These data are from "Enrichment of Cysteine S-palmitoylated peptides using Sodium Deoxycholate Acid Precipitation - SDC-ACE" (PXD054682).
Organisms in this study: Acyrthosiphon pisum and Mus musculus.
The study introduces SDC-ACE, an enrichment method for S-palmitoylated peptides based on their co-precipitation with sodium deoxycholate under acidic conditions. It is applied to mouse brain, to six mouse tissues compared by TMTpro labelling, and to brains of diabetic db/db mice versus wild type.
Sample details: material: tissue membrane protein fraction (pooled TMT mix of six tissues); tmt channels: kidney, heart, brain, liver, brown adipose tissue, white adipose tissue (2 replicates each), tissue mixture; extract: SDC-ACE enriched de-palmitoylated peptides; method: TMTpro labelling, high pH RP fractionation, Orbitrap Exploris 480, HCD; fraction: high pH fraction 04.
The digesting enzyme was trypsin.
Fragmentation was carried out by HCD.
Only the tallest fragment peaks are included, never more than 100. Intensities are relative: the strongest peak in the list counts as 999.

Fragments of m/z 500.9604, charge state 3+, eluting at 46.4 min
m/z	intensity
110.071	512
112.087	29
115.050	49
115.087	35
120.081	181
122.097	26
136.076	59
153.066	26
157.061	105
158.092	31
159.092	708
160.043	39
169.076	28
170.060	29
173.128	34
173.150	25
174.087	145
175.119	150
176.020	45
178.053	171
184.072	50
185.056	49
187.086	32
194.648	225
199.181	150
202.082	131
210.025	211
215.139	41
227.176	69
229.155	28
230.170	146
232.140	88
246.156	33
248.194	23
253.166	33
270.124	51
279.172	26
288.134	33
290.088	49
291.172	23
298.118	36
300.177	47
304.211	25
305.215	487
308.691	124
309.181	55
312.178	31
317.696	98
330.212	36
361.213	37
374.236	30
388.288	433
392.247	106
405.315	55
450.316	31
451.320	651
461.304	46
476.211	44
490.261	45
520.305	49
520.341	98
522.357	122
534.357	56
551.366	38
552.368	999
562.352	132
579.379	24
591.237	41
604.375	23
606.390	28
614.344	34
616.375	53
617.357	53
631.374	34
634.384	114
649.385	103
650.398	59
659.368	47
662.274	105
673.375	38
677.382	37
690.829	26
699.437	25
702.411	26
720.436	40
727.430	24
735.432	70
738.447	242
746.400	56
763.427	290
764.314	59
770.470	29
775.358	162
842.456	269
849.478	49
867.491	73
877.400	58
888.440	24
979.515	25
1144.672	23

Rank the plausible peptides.
NSK[TMTpro]EWTK[TMTpro] (confidence 0.99)

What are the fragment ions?
159.092 (imm W), 174.087 (a2), 184.072 (b2-H2O), 185.056 (b2-NH3), 202.082 (b2), 270.124 (internal-WT-H2O), 288.134 (internal-WT), 305.215 (cleaved tag), 308.691 (b3-H2O²⁺), 309.181 (b3-NH3²⁺), 317.696 (b3²⁺), 361.213 (y3-NH3²⁺), 451.320 (y1), 520.341 (internal-SK[TMTpro]), 534.357 (y2-H2O), 552.368 (y2), 562.352 (internal-K[TMTpro]E), 606.390 (a3), 616.375 (b3-H2O), 617.357 (b3-NH3), 631.374 (internal-SK[TMTpro]E-H2O), 634.384 (b3), 649.385 (internal-SK[TMTpro]E), 650.398 (y5²⁺), 720.436 (y3-H2O), 735.432 (a4), 738.447 (y3), 746.400 (b4-NH3), 763.427 (b4), 849.478 (y4-H2O), 867.491 (y4)

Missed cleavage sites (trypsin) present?
The enzyme failed to cut after K3, giving a count of 1.

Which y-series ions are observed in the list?
y1, y2, y3, y4 and y5.

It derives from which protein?
Glycogen phosphorylase, brain form (Pygb, Q8CI94, Mus musculus), residues 794 to 800.